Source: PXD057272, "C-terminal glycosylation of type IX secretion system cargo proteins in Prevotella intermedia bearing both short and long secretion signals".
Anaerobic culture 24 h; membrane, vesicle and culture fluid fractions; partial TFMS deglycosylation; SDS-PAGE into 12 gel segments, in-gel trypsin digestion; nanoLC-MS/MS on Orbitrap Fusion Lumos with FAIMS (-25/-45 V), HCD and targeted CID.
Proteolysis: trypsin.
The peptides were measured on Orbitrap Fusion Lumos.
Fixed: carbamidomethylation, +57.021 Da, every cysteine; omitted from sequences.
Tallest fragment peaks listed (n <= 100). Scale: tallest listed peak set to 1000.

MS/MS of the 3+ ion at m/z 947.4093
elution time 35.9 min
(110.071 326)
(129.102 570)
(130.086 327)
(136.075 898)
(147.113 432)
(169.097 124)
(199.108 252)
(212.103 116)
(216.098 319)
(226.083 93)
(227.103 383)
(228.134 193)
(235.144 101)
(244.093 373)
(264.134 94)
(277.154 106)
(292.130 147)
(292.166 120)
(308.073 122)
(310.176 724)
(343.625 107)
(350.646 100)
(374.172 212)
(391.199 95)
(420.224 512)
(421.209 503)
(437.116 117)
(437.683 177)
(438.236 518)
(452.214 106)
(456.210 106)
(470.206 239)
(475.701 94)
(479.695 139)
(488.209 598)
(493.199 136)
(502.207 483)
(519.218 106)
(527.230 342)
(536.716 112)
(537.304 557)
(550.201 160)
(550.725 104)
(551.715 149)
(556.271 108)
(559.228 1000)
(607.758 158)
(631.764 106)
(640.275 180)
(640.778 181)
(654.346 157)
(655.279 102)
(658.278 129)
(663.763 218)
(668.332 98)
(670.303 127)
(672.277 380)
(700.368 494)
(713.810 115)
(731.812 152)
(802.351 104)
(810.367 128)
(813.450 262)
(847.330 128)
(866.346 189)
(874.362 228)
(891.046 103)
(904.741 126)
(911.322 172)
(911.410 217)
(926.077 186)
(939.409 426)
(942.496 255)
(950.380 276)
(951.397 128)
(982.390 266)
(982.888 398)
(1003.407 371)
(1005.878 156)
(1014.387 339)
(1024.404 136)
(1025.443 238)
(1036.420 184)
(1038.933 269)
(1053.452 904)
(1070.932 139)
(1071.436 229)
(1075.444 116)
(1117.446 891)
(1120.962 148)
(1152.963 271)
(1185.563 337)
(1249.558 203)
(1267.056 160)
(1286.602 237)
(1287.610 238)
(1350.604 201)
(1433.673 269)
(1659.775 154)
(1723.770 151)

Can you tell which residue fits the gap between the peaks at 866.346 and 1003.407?
That is a gap of 137.061, so it matches histidine (H) (residue mass 137.059).

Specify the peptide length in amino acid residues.
Residues: 22.

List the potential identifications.
NEGM[+15.9949]DRFHNPEFTCM[+15.9949]ELYVQYK
Certainty: high
Other candidates: none found

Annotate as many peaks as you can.
110.07 H immonium; 129.10 y1-H2O; 130.09 y1-NH3; 136.08 Y immonium; 147.11 y1; 199.11 internal-PE-CO; 212.10 internal-NP; 216.10 a2; 226.08 b2-H2O; 227.10 internal-PE; 228.13 internal-VQ; 244.09 b2; 264.13 internal-QY-CO; 277.15 internal-LY; 292.13 internal-QY; 292.17 y2-H2O; 308.07 internal-CM[+15.9949]; 310.18 y2; 374.17 internal-PEF; 391.20 internal-YVQ; 420.22 y3-H2O; 421.21 y3-NH3; 437.12 internal-CM[+15.9949]E; 438.24 y3; 493.20 b8-H2O 2+; 502.21 b8 2+; 537.30 y4; 550.20 internal-CM[+15.9949]EL; 559.23 b9 2+; 607.76 b10 2+; 655.28 b6-CH4SO; 663.76 b11-NH3 2+; 672.28 b11 2+; 700.37 y5; 802.35 b7-CH4SO; 813.45 y6; 866.35 b7; 926.08 parent-CH4SO 3+; 939.41 b8-CH4SO; 942.50 y7; 1003.41 b8; 1005.88 b16-NH3 2+; 1014.39 b16 2+; 1053.45 b9-CH4SO; 1070.93 b17 2+; 1071.44 b17 2+ isotope; 1117.45 b9; 1185.56 y9-CH4SO; 1249.56 y9; 1286.60 y10-CH4SO; 1287.61 y10-CH4SO isotope; 1350.60 y10; 1433.67 y11-CH4SO; 1659.78 y13-CH4SO; 1723.77 y13

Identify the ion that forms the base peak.
m/z 559.228 is identified as b9 2+, representing the first 9 residues (NEGMDRFHN), charge 2+.

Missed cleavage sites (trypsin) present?
It contains 1, located after R6.

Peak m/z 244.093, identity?
Ion: b2. m/z: 244.093. Corresponds to the first 2 residues (NE), charge 1+.

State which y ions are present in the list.
y1, y2, y3, y4, y5, y6, y7, y9, y10 and y13.